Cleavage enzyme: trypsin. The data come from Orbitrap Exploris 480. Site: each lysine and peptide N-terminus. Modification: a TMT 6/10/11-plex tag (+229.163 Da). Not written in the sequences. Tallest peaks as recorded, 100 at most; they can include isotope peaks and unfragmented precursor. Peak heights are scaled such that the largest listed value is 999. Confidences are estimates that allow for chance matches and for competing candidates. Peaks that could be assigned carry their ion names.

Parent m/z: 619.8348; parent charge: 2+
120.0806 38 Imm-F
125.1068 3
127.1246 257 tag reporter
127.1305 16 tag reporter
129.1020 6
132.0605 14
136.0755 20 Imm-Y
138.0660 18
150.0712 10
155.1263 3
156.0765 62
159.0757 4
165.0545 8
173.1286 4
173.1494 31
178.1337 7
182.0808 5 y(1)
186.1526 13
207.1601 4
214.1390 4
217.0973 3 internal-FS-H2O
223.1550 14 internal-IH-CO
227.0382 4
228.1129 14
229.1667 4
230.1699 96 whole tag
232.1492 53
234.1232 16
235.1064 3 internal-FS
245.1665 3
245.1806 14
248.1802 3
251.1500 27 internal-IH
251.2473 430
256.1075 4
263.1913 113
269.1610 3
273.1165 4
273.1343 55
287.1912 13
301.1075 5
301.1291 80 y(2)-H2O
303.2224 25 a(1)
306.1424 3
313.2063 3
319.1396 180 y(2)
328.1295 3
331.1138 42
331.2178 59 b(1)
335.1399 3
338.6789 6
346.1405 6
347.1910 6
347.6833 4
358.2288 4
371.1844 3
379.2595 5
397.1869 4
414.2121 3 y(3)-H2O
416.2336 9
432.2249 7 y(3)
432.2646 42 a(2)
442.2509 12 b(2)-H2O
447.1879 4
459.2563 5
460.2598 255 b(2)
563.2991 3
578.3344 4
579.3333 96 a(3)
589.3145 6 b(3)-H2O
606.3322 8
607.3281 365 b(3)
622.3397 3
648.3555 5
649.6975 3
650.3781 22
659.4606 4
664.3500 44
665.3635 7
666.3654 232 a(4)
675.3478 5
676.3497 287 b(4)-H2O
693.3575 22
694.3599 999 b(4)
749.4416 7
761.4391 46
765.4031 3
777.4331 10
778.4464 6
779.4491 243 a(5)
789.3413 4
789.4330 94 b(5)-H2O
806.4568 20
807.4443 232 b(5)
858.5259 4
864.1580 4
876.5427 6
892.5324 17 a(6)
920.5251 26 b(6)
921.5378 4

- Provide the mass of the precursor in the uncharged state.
  By the relation M = (m/z − 1.00728) × 2, M is 1237.655 Da.

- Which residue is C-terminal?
  Tyrosine (Y).

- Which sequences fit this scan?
  TEFSIIHY - 99%

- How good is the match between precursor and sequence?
  The mass error is +0.4 ppm, as the calculated m/z is 619.8346.

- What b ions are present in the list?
  b1, b2, b3, b4, b5 and b6.